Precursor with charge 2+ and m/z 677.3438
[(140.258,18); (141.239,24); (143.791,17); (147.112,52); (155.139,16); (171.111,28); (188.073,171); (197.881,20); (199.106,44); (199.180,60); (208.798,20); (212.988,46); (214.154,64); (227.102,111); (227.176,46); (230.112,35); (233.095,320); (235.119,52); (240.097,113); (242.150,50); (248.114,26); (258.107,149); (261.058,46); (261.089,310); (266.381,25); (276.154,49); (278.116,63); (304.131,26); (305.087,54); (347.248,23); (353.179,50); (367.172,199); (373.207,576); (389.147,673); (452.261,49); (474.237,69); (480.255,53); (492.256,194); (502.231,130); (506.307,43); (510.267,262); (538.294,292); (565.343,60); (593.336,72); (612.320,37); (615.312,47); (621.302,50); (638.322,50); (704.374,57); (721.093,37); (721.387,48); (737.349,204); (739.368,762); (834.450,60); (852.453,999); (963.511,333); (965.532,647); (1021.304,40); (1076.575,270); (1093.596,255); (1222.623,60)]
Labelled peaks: 147.112 = y1, 276.154 = y2, 373.207 = y3, 510.267 = y4, 638.322 = y5, 739.368 = y6, 852.453 = y7, 965.532 = y8, 1093.596 = y9, 261.089 = b2, 389.147 = b3, 502.231 = b4, 615.312 = b5, 492.256 = y4-H2O, 621.302 = y5-NH3, 834.450 = y7-H2O, 1076.575 = y9-NH3, 538.294 = y9-H2O++, 233.095 = a2, 474.237 = a4, 199.106 = internal-PE-CO, 199.180 = internal-LL-CO, 214.154 = internal-QL-CO, 227.102 = internal-PE, 227.176 = internal-LL, 230.112 = internal-TQ, 235.119 = internal-HP, 240.097 = internal-EQ-H2O, 242.150 = internal-QL, 258.107 = internal-EQ, 367.172 = internal-TQH, 480.255 = internal-LTQH
Proposed sequence: MEQLLTQHPEK - 0.99
Formula: C58H96N16O19S; Monoisotopic mass: 1352.6758 Da; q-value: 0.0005; From protein: Alpha,alpha-trehalose-phosphate synthase [UDP-forming] 5 (TPS5, O23617); Protein positions: 356-366; Organism: Arabidopsis thaliana; Observed mass: 1352.673 Da; Peptide ends: one end was not made by the enzyme; Order not shown by the fragments: M1-E2

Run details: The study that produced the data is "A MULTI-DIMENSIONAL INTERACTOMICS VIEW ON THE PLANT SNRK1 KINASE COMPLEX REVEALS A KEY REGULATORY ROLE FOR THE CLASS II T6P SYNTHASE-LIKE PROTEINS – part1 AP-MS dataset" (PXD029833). Species: Arabidopsis thaliana. Digestion protease: trypsin.